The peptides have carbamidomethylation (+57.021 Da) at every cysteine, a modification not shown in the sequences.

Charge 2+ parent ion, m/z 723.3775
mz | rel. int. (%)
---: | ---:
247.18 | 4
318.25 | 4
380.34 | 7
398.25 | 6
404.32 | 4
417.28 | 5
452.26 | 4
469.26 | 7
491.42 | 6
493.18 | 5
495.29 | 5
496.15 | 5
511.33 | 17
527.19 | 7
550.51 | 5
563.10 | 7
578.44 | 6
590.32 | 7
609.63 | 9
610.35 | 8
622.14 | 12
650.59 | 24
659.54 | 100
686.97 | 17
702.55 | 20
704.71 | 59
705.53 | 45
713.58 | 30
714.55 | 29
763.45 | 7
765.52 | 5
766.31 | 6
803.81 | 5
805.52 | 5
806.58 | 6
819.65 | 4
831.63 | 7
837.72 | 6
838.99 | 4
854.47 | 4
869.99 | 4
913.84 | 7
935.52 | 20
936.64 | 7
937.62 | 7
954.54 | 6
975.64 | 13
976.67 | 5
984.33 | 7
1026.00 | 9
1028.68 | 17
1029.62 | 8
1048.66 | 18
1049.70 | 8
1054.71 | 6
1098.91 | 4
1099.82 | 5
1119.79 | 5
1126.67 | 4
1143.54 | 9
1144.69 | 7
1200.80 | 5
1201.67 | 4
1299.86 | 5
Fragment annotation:
404.32	y4
491.42	y5 +S
578.44	y6 +S
806.58	y8 +ID
935.52	y9 +T(+27.99)
1048.66	y10 +L
1119.79	y11 +A
659.54	y13^2 +PT
398.25	b5
511.33	b6 +L
1200.80	b13
650.59	y13-18^2
380.34	b5-18
493.18	b6-18
937.62	b10-18
936.64	y9 13C
1049.70	y10 13C
1201.67	b13 13C
Best match: GAPTALT(+27.99)IDSSSAVK
Chance of being right: 0.90
Alternatives: -
Modifications: formylation on T7
Elemental formula: C61H104N16O24
Theoretical neutral mass: 1444.7409 Da
Bond coverage: 9 of 14
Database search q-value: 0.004
Neutral mass: 1444.740 Da
Order not fixed by the main ion series: G1-A2, P3-T4, I8-D9, S12-A13, V14-K15

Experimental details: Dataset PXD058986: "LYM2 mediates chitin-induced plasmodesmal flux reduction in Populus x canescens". The origin of the sample is Populus tremula x Populus alba. The study asks whether poplar LYM2 paralogs and PcLYM2-2 splice variants are made as proteins and bind chitin. Leaf protein extracts of soil-grown grey poplar were enriched on chitin magnetic beads, and the pull-downs were separated by SDS-PAGE, digested in-gel and analysed by LC-MS/MS; there is no control group. Sample details: strain: INRA 717-1B4; material: leaf; extract: chitin bead affinity pull-down, SDS-PAGE gel slice in-gel tryptic digest. The digesting enzyme was trypsin. Data acquired on LTQ Orbitrap Velos. MS2 resolution: low (0.5 m/z tolerance).